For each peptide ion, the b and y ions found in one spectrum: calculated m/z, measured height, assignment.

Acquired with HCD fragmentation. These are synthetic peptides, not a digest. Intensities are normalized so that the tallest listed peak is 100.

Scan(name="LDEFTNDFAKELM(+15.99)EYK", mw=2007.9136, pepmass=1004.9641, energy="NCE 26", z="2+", mass=[890.91,310.18,826.39,956.48,358.16,752.85,1174.58,1027.51,828.38,699.34,835.35,229.12,1403.65,850.38,948.42,586.25,1289.61,1310.59,505.23,147.11,1423.67,982.42,439.22,1504.70,702.33], intensity=[100,63,38,37,37,36,29,26,25,24,23,23,22,22,22,20,19,17,16,10,9,8,7,7,6], annotation=["y14^2","y2","y13^2","y7","b3","y12^2","y9","y8","y6","y5","b7","b2","y11","b14^2","y15^2","y4","y10","b11","b4","y1","b12","b8","y3","y12","y11^2"])

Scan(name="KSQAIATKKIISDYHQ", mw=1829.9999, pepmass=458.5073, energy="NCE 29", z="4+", mass=[415.23,652.35,649.26,447.20,147.08,616.84,284.14,762.34,528.31,568.31,744.41,562.23,875.43,566.31,774.44,1003.52,535.34,344.19,435.24,708.90,562.32,478.80,502.26,599.35,692.91,700.40,325.13,411.56,472.93,216.13,828.49,539.30,635.40,208.12,264.66], intensity=[100,84,78,48,43,32,32,29,28,28,23,22,22,18,17,17,17,15,14,12,11,9,9,9,6,6,6,6,5,5,4,3,3,3,2], annotation=["b4","y11^2","y5","y3","y1","y10^2","y2","y6","b5","y15^3","y13^2","y4","y7","y9^2","b14^2","y8","b10^2","b3","y11^3","y12^2","b15^3","b9^2","y8^2","b6","b13^2","b7","y5^2","y10^3","y12^3","b2","b8","y14^3","b12^2","b4^2","b5^2"])

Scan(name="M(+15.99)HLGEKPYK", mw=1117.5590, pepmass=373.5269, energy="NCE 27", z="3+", mass=[407.23,147.11,204.12,310.18,486.27,285.10,417.74,361.20,584.25,455.21,398.19,721.39,535.32,405.20,268.17,834.47,712.34], intensity=[100,50,35,32,24,23,20,18,16,14,14,11,7,5,4,4,4], annotation=["y3","y1","y3^2","y2","y8^2","b2","y7^2","y6^2","b5","b4","b3","y6","y4","b7^2","y4^2","y7","b6"])

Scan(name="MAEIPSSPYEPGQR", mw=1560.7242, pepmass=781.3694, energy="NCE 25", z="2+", mass=[1117.53,332.13,559.27,445.21,846.41,457.25,203.08,615.81,1020.47,933.44,716.33,1230.61,1105.49,586.29,542.26,467.22,1359.65,680.33,423.71,749.36,629.30,175.12], intensity=[100,50,26,21,14,10,7,7,4,3,3,2,2,1,1,1,1,1,1,1,1,1], annotation=["y10","b3","y10^2","b4","y7","y4","b2","y11^2","y9","y8","b7","y11","b10","y5","b5","y8^2","y12","y12^2","y7^2","y6","b6","y1"])

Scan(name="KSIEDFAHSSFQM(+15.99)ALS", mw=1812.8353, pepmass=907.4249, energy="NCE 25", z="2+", mass=[854.90,798.36,762.84,689.33,928.45,573.29,791.39,1023.46,1377.64,1015.48,720.36,1249.58,437.21,458.26,565.27,1102.52,1241.56,1094.49,886.40,216.13,110.07,219.13,625.30,1356.59,329.22,799.37], intensity=[100,84,34,14,11,7,7,5,5,4,4,4,4,3,3,3,2,2,2,2,2,2,2,1,1,1], annotation=["b15^2","b14^2","b13^2","b12^2","b8","b5","b7","y9","b12","b9","b6","b11","y4","b4","y5","b10","y11","y10","y8","b2","immonium H","y2","b11^2","y12","b3","y7"])